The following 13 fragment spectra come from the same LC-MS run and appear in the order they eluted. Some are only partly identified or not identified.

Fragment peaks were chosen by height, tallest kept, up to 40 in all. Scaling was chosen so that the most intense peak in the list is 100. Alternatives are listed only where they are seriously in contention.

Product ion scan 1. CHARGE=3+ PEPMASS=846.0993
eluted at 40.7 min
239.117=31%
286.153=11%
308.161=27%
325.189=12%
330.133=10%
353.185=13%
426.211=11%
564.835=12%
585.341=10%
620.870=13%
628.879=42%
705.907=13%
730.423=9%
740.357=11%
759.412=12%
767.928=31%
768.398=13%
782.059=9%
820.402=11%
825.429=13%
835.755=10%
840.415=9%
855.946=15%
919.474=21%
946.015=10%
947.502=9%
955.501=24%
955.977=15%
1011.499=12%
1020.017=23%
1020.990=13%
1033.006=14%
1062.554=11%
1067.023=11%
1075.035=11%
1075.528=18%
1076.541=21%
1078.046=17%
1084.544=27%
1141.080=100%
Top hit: QQIEEATSDYDREKLQERVAK
Confidence: probable, 90%
Mods: none
Calculated mass: 2535.2565 Da
Bonds covered: 5 of 20
Assignments: 239.117 (b2-H2O+), 330.133 (int(EEA)), 353.185 (b3-NH3+), 585.341 (y5-NH3+), 628.879 (y10++), 730.423 (y6+), 759.412 (y12-NH3++), 767.928 (y12++), 825.429 (y13++), 840.415 (prec-NH3+++), 919.474 (y15++), 1075.035 (y18-H2O++), 1075.528 (y18-NH3++)

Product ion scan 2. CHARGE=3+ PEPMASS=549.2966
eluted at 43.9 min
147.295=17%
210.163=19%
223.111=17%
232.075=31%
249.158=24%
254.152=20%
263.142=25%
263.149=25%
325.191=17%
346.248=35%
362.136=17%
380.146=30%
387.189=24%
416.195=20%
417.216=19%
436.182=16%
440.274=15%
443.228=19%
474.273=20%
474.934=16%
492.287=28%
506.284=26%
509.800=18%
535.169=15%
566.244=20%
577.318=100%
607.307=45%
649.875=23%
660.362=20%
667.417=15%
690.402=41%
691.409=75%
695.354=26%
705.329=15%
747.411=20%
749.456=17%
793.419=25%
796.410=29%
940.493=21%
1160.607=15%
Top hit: KVYTDVSYLAC(cam)AKK
Confidence: secure, 99%
Mods: carbamidomethylation on C11
Calculated mass: 1644.8545 Da
Bonds covered: 8 of 13
Assignments: 210.163 (b2-H2O+), 346.248 (y3+), 362.136 (int(YTD-H2O)), 380.146 (int(YTD)), 474.273 (b4-H2O+), 492.287 (b4+), 506.284 (y4+), 577.318 (y5+), 607.307 (b5+), 690.402 (y6+), 793.419 (b7+), 940.493 (y8+)

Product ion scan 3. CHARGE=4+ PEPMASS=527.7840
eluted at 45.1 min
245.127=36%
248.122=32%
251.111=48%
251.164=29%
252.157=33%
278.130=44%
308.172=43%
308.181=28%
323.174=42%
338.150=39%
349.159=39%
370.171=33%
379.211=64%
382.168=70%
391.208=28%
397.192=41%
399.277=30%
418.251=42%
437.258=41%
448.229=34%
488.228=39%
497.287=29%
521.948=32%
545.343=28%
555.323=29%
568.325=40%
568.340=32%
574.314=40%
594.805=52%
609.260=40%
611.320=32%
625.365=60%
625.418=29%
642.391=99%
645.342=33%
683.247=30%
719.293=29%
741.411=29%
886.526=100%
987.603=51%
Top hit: IHGANC(cam)AGVDKVPFPERIK
Confidence: probable, 90%
Mods: carbamidomethylation on C6
Calculated mass: 2107.0997 Da
Bonds covered: 5 of 18
Assignments: 308.172 (b3+), 379.211 (b4+), 382.168 (b8-H2O++), 399.277 (y3-NH3+), 545.343 (y4+), 625.365 (y5-NH3+), 642.391 (y5+), 886.526 (y7+)

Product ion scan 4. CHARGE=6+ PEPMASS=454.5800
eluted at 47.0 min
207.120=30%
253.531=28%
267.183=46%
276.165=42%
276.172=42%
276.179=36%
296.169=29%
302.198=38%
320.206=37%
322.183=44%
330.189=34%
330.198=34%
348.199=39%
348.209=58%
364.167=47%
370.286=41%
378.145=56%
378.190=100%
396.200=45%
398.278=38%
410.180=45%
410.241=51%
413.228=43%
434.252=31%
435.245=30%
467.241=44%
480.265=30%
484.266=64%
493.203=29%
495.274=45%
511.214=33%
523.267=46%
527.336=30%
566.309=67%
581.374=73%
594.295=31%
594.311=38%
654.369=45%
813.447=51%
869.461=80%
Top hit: LGKVQMLAQAAEEHPLHGGTGIAHTR
Confidence: uncertain, 60%
Assignments: 207.120 (y3++), 276.165 (y2+), 370.286 (a4+), 396.200 (y3-NH3+), 398.278 (b4+), 413.228 (y3+), 467.241 (y4-NH3+), 484.266 (y4+), 493.203 (int(EEHP)), 654.369 (y6+), 869.461 (y9+)

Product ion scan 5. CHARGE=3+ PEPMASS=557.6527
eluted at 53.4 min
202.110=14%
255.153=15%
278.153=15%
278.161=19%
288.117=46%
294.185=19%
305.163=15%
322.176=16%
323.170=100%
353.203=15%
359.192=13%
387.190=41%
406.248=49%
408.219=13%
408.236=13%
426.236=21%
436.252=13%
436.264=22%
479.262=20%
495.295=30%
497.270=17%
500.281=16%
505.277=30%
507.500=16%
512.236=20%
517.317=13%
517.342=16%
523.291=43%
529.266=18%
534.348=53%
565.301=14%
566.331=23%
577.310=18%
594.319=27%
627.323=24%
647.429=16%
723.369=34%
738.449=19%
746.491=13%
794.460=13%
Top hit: MAPPQISAEVLKKMK
Confidence: probable, 90%
Mods: none
Calculated mass: 1669.9259 Da
Bonds covered: 6 of 14
Assignments: 278.153 (y2+), 406.248 (y3+), 517.317 (y9++), 534.348 (y4+), 647.429 (y5+), 746.491 (y6+)

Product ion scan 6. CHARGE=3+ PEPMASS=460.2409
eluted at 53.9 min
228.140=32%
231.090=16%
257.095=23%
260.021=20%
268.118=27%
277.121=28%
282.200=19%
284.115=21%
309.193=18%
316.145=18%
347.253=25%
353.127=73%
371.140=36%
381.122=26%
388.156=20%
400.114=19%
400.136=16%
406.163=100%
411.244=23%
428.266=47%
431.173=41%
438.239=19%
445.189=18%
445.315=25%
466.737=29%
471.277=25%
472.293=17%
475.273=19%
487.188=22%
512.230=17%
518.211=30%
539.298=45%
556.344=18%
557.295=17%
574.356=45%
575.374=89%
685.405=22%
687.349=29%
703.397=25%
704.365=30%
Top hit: INDWFEEVKAK
Confidence: probable, 90%
Mods: none
Calculated mass: 1377.6929 Da
Bonds covered: 3 of 10
Assignments: 445.315 (y4+), 556.344 (y5-H2O+), 574.356 (y5+), 703.397 (y6+)

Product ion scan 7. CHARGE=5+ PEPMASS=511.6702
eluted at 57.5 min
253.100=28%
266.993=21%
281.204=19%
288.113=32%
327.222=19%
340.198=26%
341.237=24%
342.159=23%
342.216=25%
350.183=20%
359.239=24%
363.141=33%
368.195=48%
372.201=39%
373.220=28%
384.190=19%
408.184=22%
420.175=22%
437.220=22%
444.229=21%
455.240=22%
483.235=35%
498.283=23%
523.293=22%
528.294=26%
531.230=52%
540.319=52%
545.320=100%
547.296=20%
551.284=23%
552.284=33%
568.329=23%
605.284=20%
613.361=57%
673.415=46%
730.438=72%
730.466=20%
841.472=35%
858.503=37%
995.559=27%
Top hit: MEGKASLGETIDIVDHQGKWLAR
Confidence: probable, 90%
Mods: none
Calculated mass: 2553.3010 Da
Bonds covered: 6 of 22
Assignments: 342.216 (y3-NH3+), 350.183 (b7-H2O++), 359.239 (y3+), 372.201 (int(GKW)), 498.283 (y8++), 528.294 (y4-NH3+), 545.320 (y4+), 673.415 (y5+), 730.438 (y6+), 841.472 (y7-NH3+), 858.503 (y7+), 995.559 (y8+)

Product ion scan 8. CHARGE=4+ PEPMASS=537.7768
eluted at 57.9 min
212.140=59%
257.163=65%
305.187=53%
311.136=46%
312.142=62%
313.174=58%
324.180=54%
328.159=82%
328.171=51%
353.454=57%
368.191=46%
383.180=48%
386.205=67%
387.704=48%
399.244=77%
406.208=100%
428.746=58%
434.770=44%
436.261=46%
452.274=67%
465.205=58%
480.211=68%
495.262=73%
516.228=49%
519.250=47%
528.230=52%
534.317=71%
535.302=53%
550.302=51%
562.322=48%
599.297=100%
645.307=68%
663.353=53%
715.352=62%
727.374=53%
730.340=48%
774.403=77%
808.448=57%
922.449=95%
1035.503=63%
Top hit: GGLGNLMKQAQQMQEKMQK
Confidence: probable, 90%
Mods: none
Calculated mass: 2147.0649 Da
Bonds covered: 5 of 18
Assignments: 257.163 (y2-H2O+), 386.205 (b8++), 406.208 (y3+), 495.262 (b6-NH3+), 534.317 (y4+), 663.353 (y5+), 922.449 (y7+)

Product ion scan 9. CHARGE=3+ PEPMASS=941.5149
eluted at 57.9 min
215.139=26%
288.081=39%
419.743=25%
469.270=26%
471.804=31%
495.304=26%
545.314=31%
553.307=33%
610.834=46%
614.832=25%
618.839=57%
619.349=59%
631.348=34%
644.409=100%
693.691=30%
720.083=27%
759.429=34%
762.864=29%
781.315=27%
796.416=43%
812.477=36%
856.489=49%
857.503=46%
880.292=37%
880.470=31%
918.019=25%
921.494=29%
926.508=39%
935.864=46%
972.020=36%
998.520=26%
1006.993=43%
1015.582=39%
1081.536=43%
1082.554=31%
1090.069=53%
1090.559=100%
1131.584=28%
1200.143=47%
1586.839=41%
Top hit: AIPQLRGAYGTVIMDSRHPDTLLAAR
Confidence: uncertain, 60%
Assignments: 419.743 (y8-H2O++), 495.304 (int(PQLR)), 618.839 (y11++), 644.409 (y6+), 759.429 (y7+), 856.489 (y8+), 1081.536 (b20-NH3++), 1090.069 (b20++), 1131.584 (b21-H2O++), 1586.839 (b15+)

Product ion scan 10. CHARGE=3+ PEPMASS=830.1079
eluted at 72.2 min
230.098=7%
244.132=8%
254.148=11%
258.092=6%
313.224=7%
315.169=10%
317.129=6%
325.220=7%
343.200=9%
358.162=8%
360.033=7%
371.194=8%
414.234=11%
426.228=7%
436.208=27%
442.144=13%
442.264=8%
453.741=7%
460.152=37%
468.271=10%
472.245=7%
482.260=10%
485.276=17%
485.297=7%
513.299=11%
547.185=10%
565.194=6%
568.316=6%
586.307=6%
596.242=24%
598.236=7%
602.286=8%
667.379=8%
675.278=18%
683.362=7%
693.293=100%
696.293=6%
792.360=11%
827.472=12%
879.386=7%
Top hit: GIDKAVTAAVEELKALSVPC(cam)SDSK
Confidence: probable, 90%
Mods: carbamidomethylation on C20
Calculated mass: 2487.2891 Da
Bonds covered: 9 of 23
Assignments: 230.098 (int(PC(cam)-CO)), 244.132 (int(DK)), 258.092 (int(PC(cam))), 313.224 (int(LKA)), 315.169 (int(DKA)), 343.200 (b7++), 358.162 (int(VEE)), 371.194 (int(AAVE)), 414.234 (b4+), 436.208 (y4+), 460.152 (int(PC(cam)SD)), 485.276 (b5+), 547.185 (int(PC(cam)SDS)), 596.242 (y5+), 667.379 (b7-H2O+), 675.278 (y6-H2O+), 693.293 (y6+), 792.360 (y7+), 827.472 (b9+), 879.386 (y8+)

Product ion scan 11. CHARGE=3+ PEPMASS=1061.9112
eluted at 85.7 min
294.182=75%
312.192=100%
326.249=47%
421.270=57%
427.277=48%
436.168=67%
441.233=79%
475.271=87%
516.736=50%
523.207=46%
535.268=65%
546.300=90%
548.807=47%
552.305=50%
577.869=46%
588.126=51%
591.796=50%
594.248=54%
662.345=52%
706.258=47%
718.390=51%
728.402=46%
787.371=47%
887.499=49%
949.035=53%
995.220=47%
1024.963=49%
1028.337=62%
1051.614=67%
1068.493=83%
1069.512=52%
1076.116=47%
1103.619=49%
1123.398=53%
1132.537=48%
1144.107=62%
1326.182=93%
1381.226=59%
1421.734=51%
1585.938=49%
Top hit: ILVPLTIEDAQIRQGLEIISQC(cam)FAEAKQ
Confidence: uncertain, 60%
Assignments: 326.249 (b3+), 1068.493 (y9+), 1381.226 (y24++)

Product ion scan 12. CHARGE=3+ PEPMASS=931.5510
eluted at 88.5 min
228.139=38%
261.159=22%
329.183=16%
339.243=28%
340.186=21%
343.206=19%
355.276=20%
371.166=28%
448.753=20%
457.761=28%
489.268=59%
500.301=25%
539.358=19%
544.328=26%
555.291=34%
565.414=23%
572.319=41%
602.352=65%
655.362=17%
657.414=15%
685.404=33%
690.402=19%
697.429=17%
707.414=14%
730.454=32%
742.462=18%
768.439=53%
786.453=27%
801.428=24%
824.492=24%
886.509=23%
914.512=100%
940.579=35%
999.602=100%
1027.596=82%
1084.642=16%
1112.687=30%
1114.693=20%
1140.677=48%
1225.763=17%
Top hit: IGSSRAITQLILNLVEGSPIKLIDGGK
Confidence: probable, 90%
Mods: none
Calculated mass: 2791.6171 Da
Bonds covered: 12 of 26
Assignments: 261.159 (y3+), 339.243 (int(PIK)), 343.206 (b7++), 448.753 (b9-H2O++), 457.761 (b9++), 489.268 (y5+), 544.328 (a6+), 555.291 (b6-NH3+), 565.414 (int(PIKLI)), 572.319 (b6+), 602.352 (y6+), 685.404 (b7+), 730.454 (y7+), 768.439 (b8-H2O+), 786.453 (b8+), 914.512 (b9+), 940.579 (y9+), 999.602 (a10+), 1027.596 (b10+), 1084.642 (y11+), 1112.687 (a11+), 1140.677 (b11+)

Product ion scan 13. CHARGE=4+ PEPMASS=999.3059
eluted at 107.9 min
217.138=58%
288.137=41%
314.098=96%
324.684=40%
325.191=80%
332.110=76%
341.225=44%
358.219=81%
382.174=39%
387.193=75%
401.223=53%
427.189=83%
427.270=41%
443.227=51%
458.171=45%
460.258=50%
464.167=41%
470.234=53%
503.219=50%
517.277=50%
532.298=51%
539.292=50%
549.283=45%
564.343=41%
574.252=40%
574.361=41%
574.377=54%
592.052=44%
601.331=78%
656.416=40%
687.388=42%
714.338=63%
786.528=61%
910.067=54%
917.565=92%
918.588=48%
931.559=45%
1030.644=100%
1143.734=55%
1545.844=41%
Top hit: ESDLALMTNAGTEIGVASTKAFTTQLTVLLMLVAKLSR
Confidence: uncertain, 60%
Assignments: 314.098 (b3-H2O+), 332.110 (b3+), 358.219 (int(LLM)), 427.189 (b4-H2O+), 574.361 (y5+), 656.416 (y6-NH3+), 786.528 (y7+), 917.565 (y8+), 1030.644 (y9+), 1143.734 (y10+)

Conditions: Proteins were proteolysed with trypsin.